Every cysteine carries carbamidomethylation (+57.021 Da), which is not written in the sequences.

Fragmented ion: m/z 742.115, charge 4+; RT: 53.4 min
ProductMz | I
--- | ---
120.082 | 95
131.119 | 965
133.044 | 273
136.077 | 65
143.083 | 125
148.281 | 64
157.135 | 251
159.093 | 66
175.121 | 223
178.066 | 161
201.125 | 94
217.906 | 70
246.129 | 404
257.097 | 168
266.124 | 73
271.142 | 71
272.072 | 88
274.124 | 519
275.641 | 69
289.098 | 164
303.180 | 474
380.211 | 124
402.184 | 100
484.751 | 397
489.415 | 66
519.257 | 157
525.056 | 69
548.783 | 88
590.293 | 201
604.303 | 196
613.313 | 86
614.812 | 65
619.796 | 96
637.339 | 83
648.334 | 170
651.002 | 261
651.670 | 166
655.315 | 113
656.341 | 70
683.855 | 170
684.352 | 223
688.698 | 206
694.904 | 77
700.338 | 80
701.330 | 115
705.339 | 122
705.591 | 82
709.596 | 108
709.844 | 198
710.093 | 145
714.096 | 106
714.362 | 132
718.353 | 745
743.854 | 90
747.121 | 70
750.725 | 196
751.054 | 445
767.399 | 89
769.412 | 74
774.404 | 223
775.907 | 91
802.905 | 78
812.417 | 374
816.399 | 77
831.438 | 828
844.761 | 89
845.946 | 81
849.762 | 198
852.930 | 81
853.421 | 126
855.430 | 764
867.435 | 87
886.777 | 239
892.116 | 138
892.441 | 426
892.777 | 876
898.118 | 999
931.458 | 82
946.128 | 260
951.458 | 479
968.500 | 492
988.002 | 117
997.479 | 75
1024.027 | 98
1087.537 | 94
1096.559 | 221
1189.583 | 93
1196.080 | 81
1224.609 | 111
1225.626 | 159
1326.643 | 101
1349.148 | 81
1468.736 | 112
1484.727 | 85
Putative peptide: LCQENAWLRDELAAAQQHLQASEQR - 99%
Chemical formula: C124H197N41O42S
Share of listed intensity explained: 58%
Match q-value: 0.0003
Source protein: Kinesin light chain (LOC113503845, A0A7E5WLX2)
Residues: 107-131
What each peak is: imm C(cam) = 133.044, int AA = 143.083, imm W = 159.093, y1+ = 175.121, a2+ = 246.129, int QH = 266.124, int AAQ = 271.142, b2+ = 274.124, int CQ = 289.098, y2+ = 303.180, b3+ = 402.184, y8++ = 484.751, y4+ = 519.257, y9++ = 548.783, y5+ = 590.293, y10-NH3++ = 604.303, y11++ = 648.334, y17+++ = 651.002, y12++ = 683.855, y12++ isotope = 684.352, y18+++ = 688.698, y6-H2O+ = 700.338, y6-NH3+ = 701.330, y6+ = 718.353, y19+++ = 750.725, y19+++ isotope = 751.054, y14-NH3++ = 767.399, y20+++ = 774.404, y14++ = 775.907, y21+++ = 812.417, b21+++ = 816.399, y7+ = 831.438, y22+++ = 855.430, y23+++ = 898.118, y24+++ = 951.458, y8+ = 968.500, y18-NH3++ = 1024.027, y9+ = 1096.559, y10+ = 1224.609

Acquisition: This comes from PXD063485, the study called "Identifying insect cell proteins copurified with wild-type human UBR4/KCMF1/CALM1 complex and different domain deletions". In terms of species, the sample is from Trichoplusia ni. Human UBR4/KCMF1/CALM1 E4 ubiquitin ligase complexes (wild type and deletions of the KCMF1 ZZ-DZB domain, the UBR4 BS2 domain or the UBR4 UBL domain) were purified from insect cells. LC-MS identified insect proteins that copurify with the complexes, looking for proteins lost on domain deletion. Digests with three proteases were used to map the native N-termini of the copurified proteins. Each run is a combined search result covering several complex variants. Sample conditions: strain: High Five cells; material: purified recombinant human UBR4/KCMF1/CALM1 complex with copurified insect proteins; extract: HisTrap affinity and size-exclusion purification. The digestion used trypsin. Precursors were fragmented using HCD; instrument: Orbitrap Exploris 480.